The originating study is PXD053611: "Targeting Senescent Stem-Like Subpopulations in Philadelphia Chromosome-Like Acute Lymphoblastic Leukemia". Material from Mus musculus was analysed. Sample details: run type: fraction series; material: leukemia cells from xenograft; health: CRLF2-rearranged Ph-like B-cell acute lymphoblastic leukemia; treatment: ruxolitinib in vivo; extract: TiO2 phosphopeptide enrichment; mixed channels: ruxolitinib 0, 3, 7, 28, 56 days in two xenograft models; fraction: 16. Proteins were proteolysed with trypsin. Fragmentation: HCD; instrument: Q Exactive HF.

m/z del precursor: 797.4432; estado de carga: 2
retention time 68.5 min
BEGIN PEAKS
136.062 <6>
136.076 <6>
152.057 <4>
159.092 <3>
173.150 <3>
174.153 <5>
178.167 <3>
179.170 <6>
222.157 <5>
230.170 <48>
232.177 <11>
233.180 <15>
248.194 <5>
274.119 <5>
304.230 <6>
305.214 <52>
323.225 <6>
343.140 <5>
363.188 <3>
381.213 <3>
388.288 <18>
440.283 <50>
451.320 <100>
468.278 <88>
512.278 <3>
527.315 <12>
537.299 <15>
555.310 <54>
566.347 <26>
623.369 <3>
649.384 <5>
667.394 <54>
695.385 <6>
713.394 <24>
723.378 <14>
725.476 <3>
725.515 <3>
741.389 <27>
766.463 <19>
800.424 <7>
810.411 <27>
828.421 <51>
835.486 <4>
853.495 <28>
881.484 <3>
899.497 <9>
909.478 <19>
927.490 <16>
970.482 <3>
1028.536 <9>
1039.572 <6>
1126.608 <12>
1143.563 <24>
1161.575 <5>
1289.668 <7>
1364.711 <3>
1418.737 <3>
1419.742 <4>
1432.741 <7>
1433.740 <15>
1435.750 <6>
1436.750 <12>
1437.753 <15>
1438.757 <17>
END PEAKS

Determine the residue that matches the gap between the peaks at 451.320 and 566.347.
The gap comes to 115.027. The residue that fits is aspartate (D), residue mass 115.027.

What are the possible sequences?
(+304.21)-YSWSVTDK(+304.21) [99%]

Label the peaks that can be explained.
mz,ion
136.076,immonium Y
159.092,immonium W
274.119,int SW
305.214,intact tag
440.283,a1
451.320,y1
468.278,b1
527.315,a2
537.299,b2-H2O
555.310,b2
566.347,y2
649.384,y3-H2O
667.394,y3
713.394,a3
723.378,b3-H2O
741.389,b3
766.463,y4
800.424,a4
810.411,b4-H2O
828.421,b4
835.486,y5-H2O
853.495,y5
899.497,a5
909.478,b5-H2O
927.490,b5
1028.536,b6
1039.572,y6
1126.608,y7
1143.563,b7